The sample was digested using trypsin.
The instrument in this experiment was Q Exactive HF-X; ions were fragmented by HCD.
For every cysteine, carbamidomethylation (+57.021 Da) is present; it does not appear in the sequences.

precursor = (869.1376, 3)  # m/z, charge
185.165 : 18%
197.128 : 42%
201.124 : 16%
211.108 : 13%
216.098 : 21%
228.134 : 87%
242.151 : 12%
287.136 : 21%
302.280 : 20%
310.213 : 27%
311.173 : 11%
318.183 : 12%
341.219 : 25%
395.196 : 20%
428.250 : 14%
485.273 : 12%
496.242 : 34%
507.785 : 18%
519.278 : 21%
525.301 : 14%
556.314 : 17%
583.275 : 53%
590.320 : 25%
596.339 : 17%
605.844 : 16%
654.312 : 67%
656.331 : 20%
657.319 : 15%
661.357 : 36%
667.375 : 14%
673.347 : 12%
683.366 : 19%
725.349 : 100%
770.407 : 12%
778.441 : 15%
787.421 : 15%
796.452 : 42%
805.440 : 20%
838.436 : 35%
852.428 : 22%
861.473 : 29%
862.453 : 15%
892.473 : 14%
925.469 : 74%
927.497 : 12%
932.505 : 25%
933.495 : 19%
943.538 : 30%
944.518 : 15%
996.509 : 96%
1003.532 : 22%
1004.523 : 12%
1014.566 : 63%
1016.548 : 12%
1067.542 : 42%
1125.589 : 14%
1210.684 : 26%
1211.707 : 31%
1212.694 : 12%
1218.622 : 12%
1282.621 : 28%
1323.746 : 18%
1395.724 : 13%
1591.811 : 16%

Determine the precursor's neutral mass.
In daltons, 2604.391, from (m/z − 1.00728) × 3.

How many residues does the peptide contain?
Residue count: 26.

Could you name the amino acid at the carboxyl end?
K, lysine.

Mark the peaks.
{"395.20": "y3", "496.24": "y4", "583.28": "y5", "654.31": "y6", "725.35": "y7", "838.44": "y8", "925.47": "y9", "996.51": "y10", "1067.54": "y11", "1282.62": "y13", "1395.72": "y14", "1591.81": "y16", "228.13": "b2", "341.22": "b3", "428.25": "b4", "485.27": "b5", "683.37": "b7", "796.45": "b8", "943.54": "b9", "1014.57": "b10", "1210.68": "b12", "1323.75": "b13", "519.28": "y5-CH4SO", "861.47": "y9-CH4SO", "932.51": "y10-CH4SO", "787.42": "y16-H2O²⁺", "1003.53": "y20-H2O²⁺", "211.11": "b2-NH3", "778.44": "b8-H2O", "197.13": "internal-PV", "201.12": "internal-LS", "216.10": "internal-SQ", "242.15": "internal-QL", "287.14": "internal-SQA", "310.21": "internal-PVI", "525.30": "internal-PVISQ", "596.34": "internal-PVISQA"}

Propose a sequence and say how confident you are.
VQLSGPTLFAPVISQAASLAASTM[+15.9949]TK (prob. 99%)

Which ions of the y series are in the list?
y3, y4, y5, y6, y7, y8, y9, y10, y11, y13, y14 and y16.

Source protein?
N/a (Copine, D7FXN0), residues 395 to 420.